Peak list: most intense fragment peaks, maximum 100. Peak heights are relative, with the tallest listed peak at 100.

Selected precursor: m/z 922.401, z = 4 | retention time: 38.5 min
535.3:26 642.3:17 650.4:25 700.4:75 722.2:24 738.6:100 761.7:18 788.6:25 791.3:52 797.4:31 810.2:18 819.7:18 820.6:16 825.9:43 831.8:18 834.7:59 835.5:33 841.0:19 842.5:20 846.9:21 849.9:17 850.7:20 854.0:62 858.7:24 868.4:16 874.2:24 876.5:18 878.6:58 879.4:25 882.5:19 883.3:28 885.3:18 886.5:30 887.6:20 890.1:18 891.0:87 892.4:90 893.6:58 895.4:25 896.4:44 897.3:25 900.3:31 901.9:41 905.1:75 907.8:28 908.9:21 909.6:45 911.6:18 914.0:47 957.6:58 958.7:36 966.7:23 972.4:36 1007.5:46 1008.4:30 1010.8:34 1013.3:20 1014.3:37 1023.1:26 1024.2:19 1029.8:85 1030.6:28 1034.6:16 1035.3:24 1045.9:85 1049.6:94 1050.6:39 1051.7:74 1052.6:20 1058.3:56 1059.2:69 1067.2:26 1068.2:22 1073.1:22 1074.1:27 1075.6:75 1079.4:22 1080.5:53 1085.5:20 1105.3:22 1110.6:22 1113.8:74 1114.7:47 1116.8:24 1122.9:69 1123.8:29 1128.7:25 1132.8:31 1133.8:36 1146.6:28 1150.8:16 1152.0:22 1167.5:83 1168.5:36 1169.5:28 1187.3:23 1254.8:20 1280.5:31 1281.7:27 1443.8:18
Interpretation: E[+14.0157]C[+57.0215]C[+57.0215]HGDLLEC[+57.0215]ADDRADLAKYIC[+57.0215]DNQDTISSK, 0.35; alternatively EC[+57.0215]C[+57.0215]HGD[+14.0157]LLEC[+57.0215]ADDRADLAKYIC[+57.0215]DNQDTISSK, 0.20; alternatively EC[+57.0215]C[+57.0215]HGDLLEC[+57.0215]ADD[+14.0157]RADLAKYIC[+57.0215]DNQDTISSK, 0.10; alternatively EC[+57.0215]C[+57.0215]HGDLLE[+14.0157]C[+57.0215]ADDRADLAKYIC[+57.0215]DNQDTISSK, 0.10; alternatively other, 0.25
Fragment annotation (first sequence): 535.3: y5 | 650.4: y6 | 892.4: y8 | 1007.5: y9 | 1167.5: y10 | 1280.5: y11 | 1443.8: y12 | 878.6: y15++ | 1049.6: y18++ | 738.6: y19+++ | 854.0: y22+++ | 972.4: y25+++ | 1010.8: y26+++ | 1029.8: y27+++ | 886.5: b7 | 1023.1: b17++ | 1051.7: b26+++ | 1110.6: b9-H2O | 1128.7: y29+++ or b9 | 887.6: b7 isotope | 893.6: y8 isotope | 1008.4: y9 isotope | 1168.5: y10 isotope | 1281.7: y11 isotope

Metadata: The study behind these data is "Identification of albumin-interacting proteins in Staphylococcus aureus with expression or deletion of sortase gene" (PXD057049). Sample from Staphylococcus aureus. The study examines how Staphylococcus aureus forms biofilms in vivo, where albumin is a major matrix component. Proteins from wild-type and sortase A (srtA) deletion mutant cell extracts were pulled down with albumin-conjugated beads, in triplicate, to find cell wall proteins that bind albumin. Experimental condition: genotype: wild type; treatment: albumin bait; extract: albumin pull-down. enzyme=trypsin. Note that the data were acquired on LTQ Orbitrap Elite with CID fragmentation. Fragment masses are of low resolution, good to about 0.5 m/z.